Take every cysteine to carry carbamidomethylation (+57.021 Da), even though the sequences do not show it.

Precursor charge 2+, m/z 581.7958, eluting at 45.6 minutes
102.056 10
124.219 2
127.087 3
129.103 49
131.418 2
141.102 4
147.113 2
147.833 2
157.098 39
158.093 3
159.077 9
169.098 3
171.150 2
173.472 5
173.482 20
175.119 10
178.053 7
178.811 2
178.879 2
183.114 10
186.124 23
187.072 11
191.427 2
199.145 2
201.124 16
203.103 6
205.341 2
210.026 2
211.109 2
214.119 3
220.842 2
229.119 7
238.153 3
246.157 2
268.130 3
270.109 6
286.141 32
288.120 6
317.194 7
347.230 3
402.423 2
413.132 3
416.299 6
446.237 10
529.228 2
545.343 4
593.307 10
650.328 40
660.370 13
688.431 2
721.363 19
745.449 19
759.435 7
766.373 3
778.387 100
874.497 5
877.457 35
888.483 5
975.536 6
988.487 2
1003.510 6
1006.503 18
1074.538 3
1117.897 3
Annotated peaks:
- y1 +R, 175.119
- y2 +A, 246.157
- y3 +A, 317.194
- y4 +E, 446.237
- y5 +F, 593.307
- y6 +G, 650.328
- y7 +A, 721.363
- y8 +G, 778.387
- y9 +V, 877.457
- y10 +E, 1006.503
- b2 +GV, 157.098
- b3 +E, 286.141
- y1-NH3, 158.093
- b3-H2O, 268.130
- a2, 129.103
- int(VE-CO), 201.124
- int(VE-H2O), 211.109
- int(VE), 229.119
- Imm-E, 102.056
Putative IDs:
1. GVEVGAGFEAAR (confidence 0.99)
Mods: none
Molecular formula: C50H79N15O17
Theoretical neutral mass: 1161.5778 Da
Precursor mass error: -0.7 ppm
Share of listed intensity explained: 63%
Bond coverage: 10 of 11
From protein: Chorismate synthase (aroC, Q72DN5)
Position in protein: 241-252
Taxon: Nitratidesulfovibrio vulgaris
Residues the ladder does not order: G1-V2

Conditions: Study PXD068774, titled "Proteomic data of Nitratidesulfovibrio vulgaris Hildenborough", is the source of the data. Origin (species): Nitratidesulfovibrio vulgaris str. Hildenborough. Conditions of this sample: strain: Hildenborough DSM 644; material: whole cell pellet; treatment: no sulfamethoxazole; dose: 0 µM; medium: hydrogen, acetate, sulfate; time: day 31, late stationary phase; extract: tryptic digest of crude extract. Enzyme: trypsin. The instrument was Orbitrap Fusion, and the fragmentation method was HCD.